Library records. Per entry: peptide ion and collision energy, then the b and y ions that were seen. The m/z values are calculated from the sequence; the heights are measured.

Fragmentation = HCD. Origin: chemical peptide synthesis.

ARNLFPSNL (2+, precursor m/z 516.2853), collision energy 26
	[132.102, 10] <y1>
	[246.145, 15] <y2>
	[301.674, 2] <b5++>
	[333.177, 3] <y3>
	[342.188, 1] <b3>
	[350.200, 5] <b6++>
	[393.716, 2] <b7++>
	[430.230, 50] <y4>
	[450.738, 2] <b8++>
	[455.272, 12] <b4>
	[577.298, 4] <y5>
	[602.341, 100] <b5>
	[786.426, 14] <b7>
	[900.469, 11] <b8>

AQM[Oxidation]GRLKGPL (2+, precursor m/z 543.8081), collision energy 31
	[132.102, 21] <y1>
	[200.103, 77] <b2>
	[229.155, 100] <y2>
	[286.176, 94] <y3>
	[444.260, 21] <y8++>
	[478.261, 26] <b9++>
	[508.289, 29] <y9++>
	[560.261, 11] <b5>
	[673.345, 14] <b6>
	[740.478, 63] <y7>
	[801.440, 73] <b7>
	[858.461, 49] <b8>
	[887.513, 94] <y8>

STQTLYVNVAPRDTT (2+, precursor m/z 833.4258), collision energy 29
	[189.087, 6] <b2>
	[317.146, 10] <b3>
	[418.193, 30] <b4>
	[492.241, 5] <y4>
	[531.277, 13] <b5>
	[589.294, 100] <y5>
	[660.331, 75] <y6>
	[694.341, 9] <b6>
	[759.400, 20] <y7>
	[793.409, 4] <b7>
	[873.442, 62] <y8>
	[907.452, 2] <b8>
	[972.511, 61] <y9>
	[1006.520, 5] <b9>
	[1077.557, 1] <b10>
	[1135.574, 88] <y10>
	[1248.658, 21] <y11>
	[1349.706, 18] <y12>
	[1477.765, 2] <y13>

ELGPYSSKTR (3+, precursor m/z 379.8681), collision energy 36
	[175.119, 20] <y1>
	[246.150, 4] <y4++>
	[276.167, 18] <y2>
	[289.666, 8] <y5++>
	[371.198, 12] <y6++>
	[404.262, 12] <y3>
	[419.725, 10] <y7++>
	[448.235, 6] <y8++>
	[491.294, 35] <y4>
	[578.326, 100] <y5>
	[741.389, 65] <y6>

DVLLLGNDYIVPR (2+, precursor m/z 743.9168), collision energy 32
	[175.119, 5] <y1>
	[215.103, 62] <b2>
	[272.172, 42] <y2>
	[328.187, 100] <b3>
	[371.240, 20] <y3>
	[441.271, 30] <b4>
	[484.324, 7] <y4>
	[523.785, 1] <y9++>
	[554.355, 3] <b5>
	[647.388, 24] <y5>
	[762.414, 6] <y6>
	[876.457, 13] <y7>
	[933.479, 97] <y8>
	[1046.563, 62] <y9>
	[1159.647, 20] <y10>
	[1272.731, 4] <y11>

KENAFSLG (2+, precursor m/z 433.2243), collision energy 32
	[189.123, 53] <y2>
	[258.145, 11] <b2>
	[276.155, 6] <y3>
	[295.650, 2] <b5++>
	[339.166, 12] <b6++>
	[372.188, 10] <b3>
	[443.225, 67] <b4>
	[590.293, 39] <b5>
	[677.325, 100] <b6>
	[790.409, 3] <b7>